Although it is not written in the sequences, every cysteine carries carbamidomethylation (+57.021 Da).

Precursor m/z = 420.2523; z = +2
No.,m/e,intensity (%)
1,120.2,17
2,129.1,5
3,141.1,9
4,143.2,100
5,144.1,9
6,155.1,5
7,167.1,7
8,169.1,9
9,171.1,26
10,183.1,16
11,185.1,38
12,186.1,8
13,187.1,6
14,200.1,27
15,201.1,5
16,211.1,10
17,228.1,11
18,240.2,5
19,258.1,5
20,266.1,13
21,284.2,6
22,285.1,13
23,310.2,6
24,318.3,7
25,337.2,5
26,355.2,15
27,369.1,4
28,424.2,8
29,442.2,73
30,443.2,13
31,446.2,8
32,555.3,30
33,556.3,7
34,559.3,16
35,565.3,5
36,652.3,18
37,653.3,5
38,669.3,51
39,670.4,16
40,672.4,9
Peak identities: 185.1 y1 +R[Label:13C(6)15N(4)], 284.2 y2 +V, 355.2 y3 +A, 442.2 y4 +S, 555.3 y5 +I, 669.3 y6 +N, 171.1 b2 +GL, 285.1 b3 +N, 556.3 b6 +ISA, 167.1 y1-H2O, 266.1 y2-H2O, 337.2 y3-H2O, 424.2 y4-H2O, 652.3 y6-NH3, 143.2 a2, 443.2 y4 13C, 653.3 y6-NH3 13C, 670.4 y6 13C
Possible peptides: {"GLNISAVR[Label:13C(6)15N(4)]": "almost certain"}
Modified residues: a heavy SILAC label on R8 | Formula: C29[13C]6H64N8[15N]4O11 | Calculated monoisotopic mass: 838.4900 Da | Explained intensity: 69% | Bond coverage: 6 of 7 | Protein match: Eukaryotic translation initiation factor 4B (EIF4B, P23588) | Stretches of unproven order: G1-L2

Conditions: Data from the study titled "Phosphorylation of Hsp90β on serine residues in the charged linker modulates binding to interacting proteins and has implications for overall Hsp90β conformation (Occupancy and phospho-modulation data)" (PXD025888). The sample comes from Homo sapiens. The mass spectrometer used for acquisition was Orbitrap Fusion. MS2 resolution: low (0.5 m/z tolerance).